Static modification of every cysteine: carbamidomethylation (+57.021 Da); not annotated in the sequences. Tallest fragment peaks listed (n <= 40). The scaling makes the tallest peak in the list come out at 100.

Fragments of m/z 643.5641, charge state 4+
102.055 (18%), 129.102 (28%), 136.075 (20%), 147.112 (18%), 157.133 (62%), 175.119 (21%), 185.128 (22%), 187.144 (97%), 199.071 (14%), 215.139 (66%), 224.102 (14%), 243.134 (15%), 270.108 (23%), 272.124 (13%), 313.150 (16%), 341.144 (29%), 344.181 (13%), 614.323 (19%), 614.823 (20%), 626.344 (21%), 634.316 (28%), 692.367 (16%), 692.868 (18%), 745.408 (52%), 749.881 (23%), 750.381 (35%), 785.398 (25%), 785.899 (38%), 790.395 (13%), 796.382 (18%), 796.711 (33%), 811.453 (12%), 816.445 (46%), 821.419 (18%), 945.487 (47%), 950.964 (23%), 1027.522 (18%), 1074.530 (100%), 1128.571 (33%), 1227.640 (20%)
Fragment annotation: 147.11 = y1+ +K, 1074.53 = y9+, 950.96 = y16++, 634.32 = y16+++, 796.38 = y20+++, 185.13 = b2+ +AL, 129.10 = y1-H2O+, 750.38 = b7-H2O+, 157.13 = a2+, 102.06 = imm. E, 796.71 = y20+++ iso1
Best match: ALEEDIPDKNDKEFHALVEACK, 0.60
Observed mass: 2570.227 Da
Another precursor seems to contribute: ESAAADGVVTSEYITMKR/3 at m/z 643.32, with 175.12 = y1+, 811.45 = y6+, 1027.52 = y8+, 1128.57 = y9+, 1227.64 = y10+

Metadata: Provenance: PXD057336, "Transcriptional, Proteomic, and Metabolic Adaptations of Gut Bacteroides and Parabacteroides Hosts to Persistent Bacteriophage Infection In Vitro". Digestion of the proteins employed trypsin. Note that the data were acquired on Orbitrap Exploris 480 with HCD fragmentation.